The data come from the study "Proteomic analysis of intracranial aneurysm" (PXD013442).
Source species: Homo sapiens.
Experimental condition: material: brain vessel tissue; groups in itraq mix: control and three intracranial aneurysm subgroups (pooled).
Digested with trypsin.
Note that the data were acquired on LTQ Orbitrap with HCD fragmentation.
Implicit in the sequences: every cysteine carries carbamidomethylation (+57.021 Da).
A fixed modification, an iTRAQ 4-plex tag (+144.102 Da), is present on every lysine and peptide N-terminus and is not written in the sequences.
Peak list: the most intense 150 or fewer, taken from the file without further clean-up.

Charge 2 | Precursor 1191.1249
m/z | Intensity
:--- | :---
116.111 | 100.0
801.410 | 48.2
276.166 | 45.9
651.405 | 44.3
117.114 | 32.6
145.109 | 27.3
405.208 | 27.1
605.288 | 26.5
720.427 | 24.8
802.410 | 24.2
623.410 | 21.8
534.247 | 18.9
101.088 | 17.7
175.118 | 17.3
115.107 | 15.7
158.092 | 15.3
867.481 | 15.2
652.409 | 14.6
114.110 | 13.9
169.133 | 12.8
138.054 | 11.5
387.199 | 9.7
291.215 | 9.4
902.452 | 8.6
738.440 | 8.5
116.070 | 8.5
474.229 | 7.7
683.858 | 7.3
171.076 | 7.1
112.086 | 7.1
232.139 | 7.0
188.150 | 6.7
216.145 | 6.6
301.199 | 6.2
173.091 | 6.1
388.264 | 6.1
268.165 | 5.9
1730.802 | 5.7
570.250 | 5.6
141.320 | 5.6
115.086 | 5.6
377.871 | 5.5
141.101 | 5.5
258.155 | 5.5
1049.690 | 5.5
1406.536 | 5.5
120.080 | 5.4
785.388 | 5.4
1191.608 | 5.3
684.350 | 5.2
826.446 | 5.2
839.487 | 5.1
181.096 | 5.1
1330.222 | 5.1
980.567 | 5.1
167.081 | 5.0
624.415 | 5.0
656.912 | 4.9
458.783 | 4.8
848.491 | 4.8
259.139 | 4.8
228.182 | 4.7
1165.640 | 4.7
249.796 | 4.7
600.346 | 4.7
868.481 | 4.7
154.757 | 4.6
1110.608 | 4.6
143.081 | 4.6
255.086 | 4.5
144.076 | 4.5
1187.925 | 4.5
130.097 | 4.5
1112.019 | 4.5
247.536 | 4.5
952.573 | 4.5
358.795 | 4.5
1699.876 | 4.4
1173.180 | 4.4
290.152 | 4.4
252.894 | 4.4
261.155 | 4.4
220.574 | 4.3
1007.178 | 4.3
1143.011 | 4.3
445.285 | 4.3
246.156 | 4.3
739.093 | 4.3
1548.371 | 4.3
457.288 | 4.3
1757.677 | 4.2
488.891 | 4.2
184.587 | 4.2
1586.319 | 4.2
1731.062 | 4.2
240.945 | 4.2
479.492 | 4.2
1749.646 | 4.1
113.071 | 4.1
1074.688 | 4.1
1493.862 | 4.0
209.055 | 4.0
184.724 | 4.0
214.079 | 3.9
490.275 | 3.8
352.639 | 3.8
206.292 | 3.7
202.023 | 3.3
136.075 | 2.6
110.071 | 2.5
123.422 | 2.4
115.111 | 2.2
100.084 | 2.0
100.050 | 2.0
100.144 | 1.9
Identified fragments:
| m/z | ion |
|---|---|
| 116.111 | tag reporter |
| 801.410 | y7 |
| 276.166 | y2 |
| 651.405 | b3 |
| 117.114 | tag reporter |
| 145.109 | cleaved tag |
| 405.208 | y3 |
| 605.288 | y5 |
| 720.427 | b4-H2O |
| 802.410 | y7 isotope |
| 623.410 | a3 |
| 534.247 | y4 |
| 175.118 | y1 |
| 115.107 | tag reporter |
| 158.092 | y1-NH3 |
| 867.481 | b5 |
| 652.409 | b3 isotope |
| 114.110 | tag reporter |
| 387.199 | y3-H2O |
| 902.452 | y8 |
| 738.440 | b4 |
| 683.858 | b9^2+ |
| 112.086 | Imm-R-NH3 |
| 188.150 | a1 |
| 216.145 | b1 |
| 268.165 | PVA internal |
| 258.155 | y2-H2O |
| 839.487 | a5 |
| 980.567 | b6 |
| 624.415 | a3 isotope |
| 259.139 | y2-NH3 |
| 868.481 | b5 isotope |
| 952.573 | a6 |
| 136.075 | Imm-Y |
| 115.111 | tag reporter |
Call: AYKSELEEQLTPVAEETR [0.99]
Modifications: only the fixed ones
Elemental formula: C98[13C]6H169N25[15N]2O36
Calculated monoisotopic mass: 2380.2366 Da
Intensity explained: 61%
Bonds covered: 13 of 17
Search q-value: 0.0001
Protein match: Apolipoprotein E (APOE, P02649)
Protein positions: 91-108
Protein's organism: Homo sapiens
Neutral mass: 2380.235 Da
Residues whose order the peaks leave open: Y2-K3, E7-Q9, P12-V13